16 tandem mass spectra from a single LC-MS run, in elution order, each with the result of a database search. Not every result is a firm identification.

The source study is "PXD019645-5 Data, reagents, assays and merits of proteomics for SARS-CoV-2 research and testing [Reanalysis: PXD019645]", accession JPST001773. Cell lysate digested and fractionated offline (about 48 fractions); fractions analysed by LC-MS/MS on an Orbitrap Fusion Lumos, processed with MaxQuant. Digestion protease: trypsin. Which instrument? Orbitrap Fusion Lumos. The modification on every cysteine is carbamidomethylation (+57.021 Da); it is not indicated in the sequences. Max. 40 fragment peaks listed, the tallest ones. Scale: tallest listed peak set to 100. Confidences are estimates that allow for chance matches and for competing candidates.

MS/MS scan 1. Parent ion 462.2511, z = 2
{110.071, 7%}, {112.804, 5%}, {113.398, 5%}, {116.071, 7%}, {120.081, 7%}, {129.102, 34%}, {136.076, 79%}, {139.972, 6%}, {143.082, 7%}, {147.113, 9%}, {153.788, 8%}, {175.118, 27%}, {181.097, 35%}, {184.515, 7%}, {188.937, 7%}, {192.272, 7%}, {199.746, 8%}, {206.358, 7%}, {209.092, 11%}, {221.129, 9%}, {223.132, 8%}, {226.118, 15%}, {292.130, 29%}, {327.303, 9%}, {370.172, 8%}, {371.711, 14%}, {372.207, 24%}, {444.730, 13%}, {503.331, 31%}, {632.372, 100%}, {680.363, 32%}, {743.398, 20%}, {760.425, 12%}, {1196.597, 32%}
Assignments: 136.076 -> immonium Y; 175.118 -> y1; 292.130 -> b2; 371.711 -> y6-H2O 2+; 372.207 -> y6-NH3 2+; 503.331 -> y4; 632.372 -> y5; 743.398 -> y6-NH3; 760.425 -> y6
Plausible peptides:
* YQEISKR | favoured, 75%
Measured neutral mass: 922.488 Da

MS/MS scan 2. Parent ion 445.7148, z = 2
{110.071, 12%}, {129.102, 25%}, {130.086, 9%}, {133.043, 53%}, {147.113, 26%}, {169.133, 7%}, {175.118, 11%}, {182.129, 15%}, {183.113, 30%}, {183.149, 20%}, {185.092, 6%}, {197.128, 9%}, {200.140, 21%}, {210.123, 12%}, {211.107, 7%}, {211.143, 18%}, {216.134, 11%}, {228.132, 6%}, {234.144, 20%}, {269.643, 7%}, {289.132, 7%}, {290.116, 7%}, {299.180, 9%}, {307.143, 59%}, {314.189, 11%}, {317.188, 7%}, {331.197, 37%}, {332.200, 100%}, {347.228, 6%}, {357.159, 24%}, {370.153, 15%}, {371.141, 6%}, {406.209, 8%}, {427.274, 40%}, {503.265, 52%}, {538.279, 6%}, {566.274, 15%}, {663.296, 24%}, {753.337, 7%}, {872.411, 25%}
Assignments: 129.102 -> y1-H2O; 130.086 -> y1-NH3; 133.043 -> immonium C(cam); 147.113 -> y1; 200.140 -> a2; 210.123 -> b2-H2O; 211.107 -> b2-NH3; 228.132 -> b2; 289.132 -> y2-H2O; 290.116 -> y2-NH3; 307.143 -> y2; 357.159 -> VCP internal; 370.153 -> b3-H2O; 371.141 -> b3-NH3; 406.209 -> y3; 503.265 -> y4; 566.274 -> b5-H2O; 663.296 -> y5
Plausible peptides:
* QVCPVCK | secure, 99%
Formula: C36H63N11O11S2; Bond coverage: 5 of 6; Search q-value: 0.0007; Measured neutral mass: 889.415 Da

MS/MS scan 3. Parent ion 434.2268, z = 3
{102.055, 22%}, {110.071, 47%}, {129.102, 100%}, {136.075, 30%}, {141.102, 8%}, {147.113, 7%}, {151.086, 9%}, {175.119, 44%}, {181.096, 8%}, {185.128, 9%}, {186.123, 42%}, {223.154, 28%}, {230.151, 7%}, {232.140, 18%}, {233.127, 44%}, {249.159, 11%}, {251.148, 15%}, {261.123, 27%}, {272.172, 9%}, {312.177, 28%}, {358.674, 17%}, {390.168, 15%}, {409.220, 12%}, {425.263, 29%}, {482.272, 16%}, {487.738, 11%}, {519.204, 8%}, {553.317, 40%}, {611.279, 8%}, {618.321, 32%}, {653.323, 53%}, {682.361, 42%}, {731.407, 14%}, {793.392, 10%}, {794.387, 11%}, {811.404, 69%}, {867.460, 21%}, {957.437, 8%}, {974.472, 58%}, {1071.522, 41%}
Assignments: 102.055 -> immonium E; 110.071 -> immonium H; 136.075 -> immonium Y; 175.119 -> y1; 230.151 -> b2; 233.127 -> PY-CO internal; 261.123 -> PY internal; 312.177 -> y2; 390.168 -> PYE internal; 425.263 -> y3; 487.738 -> y7 2+; 519.204 -> PYEE internal; 553.317 -> y4; 682.361 -> y5; 793.392 -> y6-H2O; 794.387 -> y6-NH3; 811.404 -> y6; 957.437 -> y7-NH3; 974.472 -> y7; 1071.522 -> y8
Plausible peptides:
* KTPYEEQLHR | secure, 99%
Formula: C57H89N17O18; Bond coverage: 8 of 9; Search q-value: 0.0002; Measured neutral mass: 1299.659 Da

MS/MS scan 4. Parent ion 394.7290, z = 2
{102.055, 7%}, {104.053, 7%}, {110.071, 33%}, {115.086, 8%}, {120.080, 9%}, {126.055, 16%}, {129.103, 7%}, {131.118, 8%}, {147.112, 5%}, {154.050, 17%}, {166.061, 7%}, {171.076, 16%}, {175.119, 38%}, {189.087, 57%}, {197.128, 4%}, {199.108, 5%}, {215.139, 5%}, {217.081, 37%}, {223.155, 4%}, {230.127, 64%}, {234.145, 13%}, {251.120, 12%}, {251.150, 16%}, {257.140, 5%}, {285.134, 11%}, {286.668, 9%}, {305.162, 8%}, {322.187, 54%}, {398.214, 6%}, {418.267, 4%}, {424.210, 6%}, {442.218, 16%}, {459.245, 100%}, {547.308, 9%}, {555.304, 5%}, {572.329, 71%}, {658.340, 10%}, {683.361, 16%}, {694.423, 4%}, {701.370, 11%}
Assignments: 102.055 -> immonium E; 129.103 -> y1-H2O; 147.112 -> y1; 234.145 -> y2; 418.267 -> y4; 547.308 -> y5; 658.340 -> y6-NH3
Plausible peptides:
* LQEALSK | probable, 85%
Formula: C34H61N9O12; Bond coverage: 4 of 6; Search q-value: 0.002; Measured neutral mass: 787.443 Da

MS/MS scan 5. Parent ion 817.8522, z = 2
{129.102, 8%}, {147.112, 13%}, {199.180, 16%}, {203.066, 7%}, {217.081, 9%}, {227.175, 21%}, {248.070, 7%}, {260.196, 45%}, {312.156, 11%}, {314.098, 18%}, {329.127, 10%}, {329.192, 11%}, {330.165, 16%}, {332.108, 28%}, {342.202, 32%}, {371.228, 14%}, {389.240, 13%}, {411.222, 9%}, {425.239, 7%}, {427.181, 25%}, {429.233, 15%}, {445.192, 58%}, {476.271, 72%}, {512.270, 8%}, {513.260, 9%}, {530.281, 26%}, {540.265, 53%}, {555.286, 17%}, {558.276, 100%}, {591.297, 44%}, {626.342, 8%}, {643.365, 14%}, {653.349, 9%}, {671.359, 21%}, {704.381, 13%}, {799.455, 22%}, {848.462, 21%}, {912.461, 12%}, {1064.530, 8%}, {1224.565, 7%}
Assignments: 248.070 -> b2; 329.127 -> b3-H2O; 329.192 -> y3; 555.286 -> y5; 848.462 -> y8-CH4SO; 912.461 -> y8; 1064.530 -> y10-CH4SO; 1224.565 -> y11-CH4SO
Plausible peptides:
* CSVCSEPIM(+15.99)PEPGR | probable, 90%
Formula: C65H107N19O24S3; Bond coverage: 4 of 13; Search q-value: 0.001; Measured neutral mass: 1633.690 Da

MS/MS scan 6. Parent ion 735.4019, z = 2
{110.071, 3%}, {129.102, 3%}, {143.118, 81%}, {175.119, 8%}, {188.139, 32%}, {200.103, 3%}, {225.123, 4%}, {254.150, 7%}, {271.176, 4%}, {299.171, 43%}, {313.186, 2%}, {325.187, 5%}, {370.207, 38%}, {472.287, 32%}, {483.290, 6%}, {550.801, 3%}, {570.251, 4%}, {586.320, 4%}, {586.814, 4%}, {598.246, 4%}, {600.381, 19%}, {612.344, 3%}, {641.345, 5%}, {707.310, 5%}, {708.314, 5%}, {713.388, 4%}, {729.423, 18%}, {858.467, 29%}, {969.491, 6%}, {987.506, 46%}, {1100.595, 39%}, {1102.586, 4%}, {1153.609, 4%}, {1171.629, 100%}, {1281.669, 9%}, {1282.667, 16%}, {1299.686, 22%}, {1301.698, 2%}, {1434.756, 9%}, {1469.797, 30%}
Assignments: 175.119 -> y1; 225.123 -> b2-NH3; 370.207 -> b3; 483.290 -> b4; 550.801 -> y10 2+; 729.423 -> y7; 858.467 -> y8; 969.491 -> y9-H2O; 987.506 -> y9; 1100.595 -> y10; 1469.797 -> parent
Plausible peptides:
* IQQLEEVLSPTGR | probable, 90%
Formula: C63H108N18O22; Bond coverage: 5 of 12; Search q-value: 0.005; Measured neutral mass: 1468.789 Da

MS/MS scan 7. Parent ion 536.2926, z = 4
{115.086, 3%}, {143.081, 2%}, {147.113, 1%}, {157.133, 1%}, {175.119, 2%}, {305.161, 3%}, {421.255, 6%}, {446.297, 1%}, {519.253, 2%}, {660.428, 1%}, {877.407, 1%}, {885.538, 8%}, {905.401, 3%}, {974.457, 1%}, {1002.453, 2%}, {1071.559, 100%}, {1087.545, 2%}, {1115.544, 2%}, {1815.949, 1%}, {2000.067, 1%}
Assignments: 115.086 -> a2; 143.081 -> b2; 147.113 -> y1; 446.297 -> y4; 660.428 -> y6; 885.538 -> y8; 1815.949 -> y16; 2000.067 -> y18
Plausible peptides:
* AALASAHQCHPLPQTLSVLK | probable, 90%
Formula: C94H156N28O27S; Bond coverage: 6 of 19; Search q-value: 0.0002; Measured neutral mass: 2141.141 Da

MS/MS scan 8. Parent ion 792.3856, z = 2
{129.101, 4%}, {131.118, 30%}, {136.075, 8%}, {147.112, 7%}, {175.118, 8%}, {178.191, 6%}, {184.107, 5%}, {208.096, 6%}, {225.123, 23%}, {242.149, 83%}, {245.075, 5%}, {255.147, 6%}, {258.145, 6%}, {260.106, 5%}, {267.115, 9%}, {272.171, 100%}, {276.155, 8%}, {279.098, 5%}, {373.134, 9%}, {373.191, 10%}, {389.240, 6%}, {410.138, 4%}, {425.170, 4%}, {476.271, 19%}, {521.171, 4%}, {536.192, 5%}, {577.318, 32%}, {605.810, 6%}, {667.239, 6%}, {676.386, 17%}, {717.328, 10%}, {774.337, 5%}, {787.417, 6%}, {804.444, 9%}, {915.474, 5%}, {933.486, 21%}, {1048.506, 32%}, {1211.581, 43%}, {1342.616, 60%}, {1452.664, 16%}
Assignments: 129.101 -> y1-H2O; 136.075 -> immonium Y; 147.112 -> y1; 225.123 -> b2-NH3; 242.149 -> b2; 245.075 -> DE internal; 258.145 -> y2-H2O; 260.106 -> QM internal; 276.155 -> y2; 279.098 -> YD internal; 373.134 -> DEQ internal; 373.191 -> b3; 389.240 -> y3; 410.138 -> MYD internal; 476.271 -> y4; 577.318 -> y5; 676.386 -> y6; 787.417 -> y7-NH3; 804.444 -> y7; 915.474 -> y8-H2O; 933.486 -> y8; 1048.506 -> y9; 1211.581 -> y10; 1342.616 -> y11; 1452.664 -> y12-H2O
Plausible peptides:
* IQMYDEQVTSLEK | secure, 99%
Formula: C68H110N16O25S; Bond coverage: 11 of 12; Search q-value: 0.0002; Measured neutral mass: 1582.757 Da

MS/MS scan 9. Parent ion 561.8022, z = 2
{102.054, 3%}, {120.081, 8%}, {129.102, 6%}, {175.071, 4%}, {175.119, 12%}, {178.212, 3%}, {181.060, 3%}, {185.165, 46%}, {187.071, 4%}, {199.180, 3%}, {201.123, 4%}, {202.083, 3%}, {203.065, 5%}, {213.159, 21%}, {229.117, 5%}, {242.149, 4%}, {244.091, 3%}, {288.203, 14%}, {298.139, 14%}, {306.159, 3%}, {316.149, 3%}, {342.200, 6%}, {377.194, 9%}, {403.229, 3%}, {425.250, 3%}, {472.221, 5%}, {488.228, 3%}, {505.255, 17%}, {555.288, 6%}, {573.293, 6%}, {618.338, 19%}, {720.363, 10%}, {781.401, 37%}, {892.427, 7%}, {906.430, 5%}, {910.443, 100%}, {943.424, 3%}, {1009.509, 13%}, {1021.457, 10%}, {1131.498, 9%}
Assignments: 102.054 -> immonium E; 175.119 -> y1; 185.165 -> a2; 201.123 -> VE-CO internal; 213.159 -> b2; 229.117 -> VE internal; 242.149 -> LQ internal; 306.159 -> y2; 342.200 -> b3; 377.194 -> y3; 488.228 -> y4-NH3; 505.255 -> y4; 781.401 -> y6; 892.427 -> y7-H2O; 910.443 -> y7; 1009.509 -> y8
Plausible peptides:
* LVEYLQAMR | secure, 99%
Formula: C50H83N13O14S; Bond coverage: 7 of 8; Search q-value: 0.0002; Measured neutral mass: 1121.590 Da

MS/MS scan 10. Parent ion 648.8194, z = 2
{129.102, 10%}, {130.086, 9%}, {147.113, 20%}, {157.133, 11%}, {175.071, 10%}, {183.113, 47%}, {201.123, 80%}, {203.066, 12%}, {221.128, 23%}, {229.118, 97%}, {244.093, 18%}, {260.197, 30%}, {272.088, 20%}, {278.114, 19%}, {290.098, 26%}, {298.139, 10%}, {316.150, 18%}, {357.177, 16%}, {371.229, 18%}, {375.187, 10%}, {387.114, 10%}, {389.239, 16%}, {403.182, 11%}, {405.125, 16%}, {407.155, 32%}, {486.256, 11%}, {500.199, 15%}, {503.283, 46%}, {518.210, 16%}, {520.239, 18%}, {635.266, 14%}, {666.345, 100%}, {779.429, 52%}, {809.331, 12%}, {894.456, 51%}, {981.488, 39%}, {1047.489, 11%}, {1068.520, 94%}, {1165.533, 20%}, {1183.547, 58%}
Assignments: 129.102 -> y1-H2O; 130.086 -> y1-NH3; 147.113 -> y1; 175.071 -> SS internal; 201.123 -> a2; 203.066 -> DS internal; 229.118 -> b2; 244.093 -> NE internal; 260.197 -> y2; 272.088 -> DSS-H2O internal; 278.114 -> YN internal; 290.098 -> DSS internal; 298.139 -> b3-H2O; 316.150 -> b3; 357.177 -> NEL internal; 371.229 -> y3-H2O; 375.187 -> a4; 389.239 -> y3; 403.182 -> b4; 405.125 -> DSSD internal; 407.155 -> YNE internal; 486.256 -> y4-NH3; 500.199 -> b5-H2O; 503.283 -> y4; 518.210 -> b5; 520.239 -> IYNE internal; 666.345 -> y5; 779.429 -> y6; 894.456 -> y7; 981.488 -> y8; 1068.520 -> y9; 1165.533 -> y10-H2O; 1183.547 -> y10
Plausible peptides:
* LDSSDIYNELK | secure, 99%
Formula: C56H89N13O22; Bond coverage: 10 of 10; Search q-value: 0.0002; Measured neutral mass: 1295.624 Da

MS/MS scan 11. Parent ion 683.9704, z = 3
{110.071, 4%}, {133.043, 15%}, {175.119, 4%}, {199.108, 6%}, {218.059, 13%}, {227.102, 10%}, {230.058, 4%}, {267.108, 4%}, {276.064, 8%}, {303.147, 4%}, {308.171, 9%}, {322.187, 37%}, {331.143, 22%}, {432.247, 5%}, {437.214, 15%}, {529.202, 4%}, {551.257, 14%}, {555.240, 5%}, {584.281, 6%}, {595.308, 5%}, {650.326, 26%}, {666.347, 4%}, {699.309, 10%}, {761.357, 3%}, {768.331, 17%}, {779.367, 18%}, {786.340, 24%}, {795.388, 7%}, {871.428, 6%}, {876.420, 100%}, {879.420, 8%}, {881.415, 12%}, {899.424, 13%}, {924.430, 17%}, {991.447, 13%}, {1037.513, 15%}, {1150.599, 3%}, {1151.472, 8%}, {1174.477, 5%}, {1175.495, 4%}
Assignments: 110.071 -> immonium H; 133.043 -> immonium C(cam); 175.119 -> y1; 199.108 -> PE-CO internal; 227.102 -> PE internal; 267.108 -> HE internal; 276.064 -> CD internal; 308.171 -> b3; 322.187 -> y2; 437.214 -> b4; 529.202 -> HEFD internal; 551.257 -> y4; 555.240 -> PEVND internal; 584.281 -> b5; 650.326 -> y5; 699.309 -> b6; 761.357 -> y6-H2O; 768.331 -> b7-H2O; 779.367 -> y6; 786.340 -> b7; 871.428 -> a8; 876.420 -> y7; 881.415 -> b8-H2O; 899.424 -> b8; 991.447 -> y8; 1151.472 -> y9; 1174.477 -> b10
Plausible peptides:
* GLHEFDSLCDPEVNDFR | secure, 99%
Formula: C88H128N24O31S; Bond coverage: 13 of 16; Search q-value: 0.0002; Measured neutral mass: 2048.889 Da

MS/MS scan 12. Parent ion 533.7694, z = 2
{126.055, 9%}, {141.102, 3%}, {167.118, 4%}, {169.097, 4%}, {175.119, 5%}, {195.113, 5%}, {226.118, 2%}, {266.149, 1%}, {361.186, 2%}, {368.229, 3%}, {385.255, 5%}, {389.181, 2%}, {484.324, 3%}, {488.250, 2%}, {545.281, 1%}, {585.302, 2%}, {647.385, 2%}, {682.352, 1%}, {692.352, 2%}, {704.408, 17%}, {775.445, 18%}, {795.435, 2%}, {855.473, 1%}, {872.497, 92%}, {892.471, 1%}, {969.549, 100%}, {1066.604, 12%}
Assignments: 175.119 -> y1; 545.281 -> y4; 692.352 -> y5; 892.471 -> y7
Plausible peptides:
* SSSLFSPWR | probable, 90%
Formula: C49H71N13O14; Bond coverage: 4 of 8; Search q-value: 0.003; Measured neutral mass: 1065.524 Da

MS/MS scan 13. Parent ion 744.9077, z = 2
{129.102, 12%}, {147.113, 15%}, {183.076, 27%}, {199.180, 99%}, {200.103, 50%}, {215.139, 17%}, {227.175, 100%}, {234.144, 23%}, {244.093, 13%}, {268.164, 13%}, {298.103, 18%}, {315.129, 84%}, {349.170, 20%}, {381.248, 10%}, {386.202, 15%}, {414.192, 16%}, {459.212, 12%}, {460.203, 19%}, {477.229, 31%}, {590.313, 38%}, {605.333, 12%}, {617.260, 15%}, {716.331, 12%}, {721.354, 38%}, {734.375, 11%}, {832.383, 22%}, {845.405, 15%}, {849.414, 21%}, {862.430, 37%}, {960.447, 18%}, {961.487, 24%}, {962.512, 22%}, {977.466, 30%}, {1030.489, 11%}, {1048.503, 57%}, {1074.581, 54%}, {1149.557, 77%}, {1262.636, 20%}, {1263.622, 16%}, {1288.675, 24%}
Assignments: 129.102 -> y1-H2O; 147.113 -> y1; 199.180 -> a2; 200.103 -> AQ internal; 215.139 -> LT internal; 227.175 -> b2; 234.144 -> y2; 244.093 -> QD internal; 349.170 -> y3; 459.212 -> y4-H2O; 460.203 -> y4-NH3; 477.229 -> y4; 590.313 -> y5; 721.354 -> y6; 832.383 -> y7-NH3; 849.414 -> y7; 960.447 -> y8-NH3; 977.466 -> y8; 1030.489 -> y9-H2O; 1048.503 -> y9; 1149.557 -> y10; 1262.636 -> y11
Plausible peptides:
* LLLTAQQMLQDSK | secure, 99%
Formula: C64H113N17O21S; Bond coverage: 11 of 12; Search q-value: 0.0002; Measured neutral mass: 1487.801 Da

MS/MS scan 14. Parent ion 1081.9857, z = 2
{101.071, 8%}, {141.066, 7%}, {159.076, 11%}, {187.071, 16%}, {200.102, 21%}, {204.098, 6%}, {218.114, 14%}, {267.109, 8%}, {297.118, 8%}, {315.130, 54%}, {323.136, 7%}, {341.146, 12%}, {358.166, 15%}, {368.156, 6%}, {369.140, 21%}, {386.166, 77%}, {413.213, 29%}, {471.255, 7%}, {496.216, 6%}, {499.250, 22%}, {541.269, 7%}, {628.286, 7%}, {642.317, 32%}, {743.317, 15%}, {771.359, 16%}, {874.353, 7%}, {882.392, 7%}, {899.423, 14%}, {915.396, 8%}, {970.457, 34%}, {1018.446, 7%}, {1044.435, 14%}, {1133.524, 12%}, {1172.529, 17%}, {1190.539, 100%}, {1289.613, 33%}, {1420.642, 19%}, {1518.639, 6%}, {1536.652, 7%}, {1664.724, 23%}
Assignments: none made
Plausible peptides: none found
Measured neutral mass: 2161.957 Da

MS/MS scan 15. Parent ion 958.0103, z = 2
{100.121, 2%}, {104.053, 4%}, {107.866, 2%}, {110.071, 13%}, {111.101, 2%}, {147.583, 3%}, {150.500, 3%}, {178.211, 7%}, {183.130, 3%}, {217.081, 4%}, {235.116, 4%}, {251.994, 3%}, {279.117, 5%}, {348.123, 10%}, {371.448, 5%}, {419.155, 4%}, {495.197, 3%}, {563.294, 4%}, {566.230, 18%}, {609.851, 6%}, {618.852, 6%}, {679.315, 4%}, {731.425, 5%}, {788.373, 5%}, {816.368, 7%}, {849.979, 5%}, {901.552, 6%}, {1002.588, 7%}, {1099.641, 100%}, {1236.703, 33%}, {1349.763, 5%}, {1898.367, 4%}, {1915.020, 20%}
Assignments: 104.053 -> immonium M; 110.071 -> immonium H; 217.081 -> b2; 279.117 -> MF internal; 348.123 -> b3; 495.197 -> b4; 566.230 -> b5; 609.851 -> y12-H2O 2+; 618.852 -> y12 2+; 679.315 -> b6; 788.373 -> a7; 816.368 -> b7; 849.979 -> y16 2+; 901.552 -> y9; 1002.588 -> y10; 1099.641 -> y11; 1236.703 -> y12; 1915.020 -> parent
Plausible peptides:
* TDMFAIHPTSGVIVLTGR | probable, 90%
Formula: C85H139N23O25S; Bond coverage: 8 of 17; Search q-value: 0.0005; Measured neutral mass: 1914.006 Da

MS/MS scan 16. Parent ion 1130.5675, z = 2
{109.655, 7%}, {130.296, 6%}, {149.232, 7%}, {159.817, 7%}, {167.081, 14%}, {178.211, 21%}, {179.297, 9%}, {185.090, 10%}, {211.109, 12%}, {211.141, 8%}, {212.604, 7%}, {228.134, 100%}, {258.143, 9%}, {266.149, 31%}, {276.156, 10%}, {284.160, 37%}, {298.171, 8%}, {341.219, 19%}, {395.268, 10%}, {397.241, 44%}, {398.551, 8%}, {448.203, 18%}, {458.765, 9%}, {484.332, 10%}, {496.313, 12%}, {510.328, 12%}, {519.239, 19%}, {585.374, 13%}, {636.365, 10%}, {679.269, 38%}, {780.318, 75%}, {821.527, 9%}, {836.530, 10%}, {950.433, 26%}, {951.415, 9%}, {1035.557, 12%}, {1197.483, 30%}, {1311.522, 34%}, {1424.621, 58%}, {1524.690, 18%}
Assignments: 167.081 -> PS-H2O internal; 185.090 -> PS internal; 211.109 -> b2-NH3; 228.134 -> b2; 258.143 -> y2-H2O; 266.149 -> PSV-H2O internal; 276.156 -> y2; 284.160 -> PSV internal; 341.219 -> b3; 397.241 -> LPSV internal; 448.203 -> y4; 496.313 -> PSVLV internal; 519.239 -> y5; 679.269 -> y6; 780.318 -> y7; 836.530 -> b8; 950.433 -> y9; 1197.483 -> y11; 1311.522 -> y12; 1424.621 -> y13
Plausible peptides:
* LNLPSVLVLNSCGITCAGDEK | secure, 99%
Formula: C95H162N26O33S2; Bond coverage: 11 of 20; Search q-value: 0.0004; Measured neutral mass: 2259.120 Da